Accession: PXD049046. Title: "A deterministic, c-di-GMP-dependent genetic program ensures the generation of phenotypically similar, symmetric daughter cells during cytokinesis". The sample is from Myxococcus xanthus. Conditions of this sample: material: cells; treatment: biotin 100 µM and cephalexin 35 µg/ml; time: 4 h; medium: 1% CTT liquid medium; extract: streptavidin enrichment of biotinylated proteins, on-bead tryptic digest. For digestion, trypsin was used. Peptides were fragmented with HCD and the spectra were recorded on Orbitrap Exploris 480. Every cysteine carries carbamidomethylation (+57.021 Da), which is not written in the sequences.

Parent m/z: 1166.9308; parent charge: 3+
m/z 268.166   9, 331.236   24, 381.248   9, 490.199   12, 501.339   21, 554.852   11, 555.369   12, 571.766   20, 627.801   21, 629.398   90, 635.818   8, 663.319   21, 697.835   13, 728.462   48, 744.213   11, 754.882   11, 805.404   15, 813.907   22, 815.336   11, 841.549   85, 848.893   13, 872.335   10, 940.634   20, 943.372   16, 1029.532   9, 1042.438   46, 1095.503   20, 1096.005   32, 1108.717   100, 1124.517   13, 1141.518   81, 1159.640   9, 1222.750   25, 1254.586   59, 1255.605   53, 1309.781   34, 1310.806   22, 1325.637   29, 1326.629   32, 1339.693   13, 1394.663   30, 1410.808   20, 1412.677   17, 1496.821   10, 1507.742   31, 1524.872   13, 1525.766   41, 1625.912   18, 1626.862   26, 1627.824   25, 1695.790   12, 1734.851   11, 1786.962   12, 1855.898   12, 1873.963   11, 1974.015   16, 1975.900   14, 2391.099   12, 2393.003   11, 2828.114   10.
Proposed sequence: [Gln->pyro-Glu]-QSYQMGHGAVVIASITSCTNTSNPAVLVGAGILAK (confident, 99%)
PTMs: cyclisation to pyroglutamate on the N-terminus
Precursor mass error: +1.7 ppm
Intensity explained: 74%
Backbone bonds with an ion: 22 of 34
Species: Myxococcus xanthus
Peak identities: 331.236 (y3); 501.339 (y5); 629.398 (y7); 728.462 (y8); 841.549 (y9); 940.634 (y10); 1108.717 (y12); 554.852 (y12 2+); 1222.750 (y13); 1309.781 (y14); 1410.808 (y15); 1524.872 (y16); 1625.912 (y17); 1974.015 (y20); 490.199 (b4); 872.335 (b8); 943.372 (b9); 1042.438 (b10); 1141.518 (b11); 1254.586 (b12); 627.801 (b12 2+); 1325.637 (b13); 663.319 (b13 2+); 1412.677 (b14); 1525.766 (b15); 813.907 (b16 2+); 1095.503 (b21 2+); 2391.099 (b23); 1394.663 (b14-H2O); 697.835 (b14-H2O 2+); 1507.742 (b15-H2O); 1695.790 (b17-H2O); 848.893 (b17-NH3 2+); 268.166 (PAV internal); 381.248 (PAVL internal); 1096.005 (b21 2+ iso1)